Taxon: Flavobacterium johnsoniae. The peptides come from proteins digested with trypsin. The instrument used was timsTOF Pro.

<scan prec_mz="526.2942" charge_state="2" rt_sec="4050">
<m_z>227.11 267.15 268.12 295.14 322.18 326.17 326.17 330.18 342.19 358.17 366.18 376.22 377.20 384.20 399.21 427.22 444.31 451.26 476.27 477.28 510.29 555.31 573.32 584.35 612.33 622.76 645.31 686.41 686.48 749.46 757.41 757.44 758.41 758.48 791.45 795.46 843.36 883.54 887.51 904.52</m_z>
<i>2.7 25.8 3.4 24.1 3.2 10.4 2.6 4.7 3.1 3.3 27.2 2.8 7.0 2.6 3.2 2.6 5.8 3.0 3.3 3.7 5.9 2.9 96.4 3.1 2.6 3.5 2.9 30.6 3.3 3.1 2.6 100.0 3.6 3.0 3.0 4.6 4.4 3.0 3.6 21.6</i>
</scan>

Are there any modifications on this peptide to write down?
None to report.

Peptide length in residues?
Length: 9 residues.

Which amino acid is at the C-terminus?
K, that is, lysine.

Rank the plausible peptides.
- FFALPVETK [almost certain]

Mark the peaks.
267.15 = a2+, 295.14 = b2+, 366.18 = b3+, 377.20 = y3+, 476.27 = y4+, 555.31 = y5-H2O+, 573.32 = y5+, 686.41 = y6+, 757.44 = y7+, 904.52 = y8+

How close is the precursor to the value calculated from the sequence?
Theory gives m/z 526.2948; the error is then -1.1 ppm.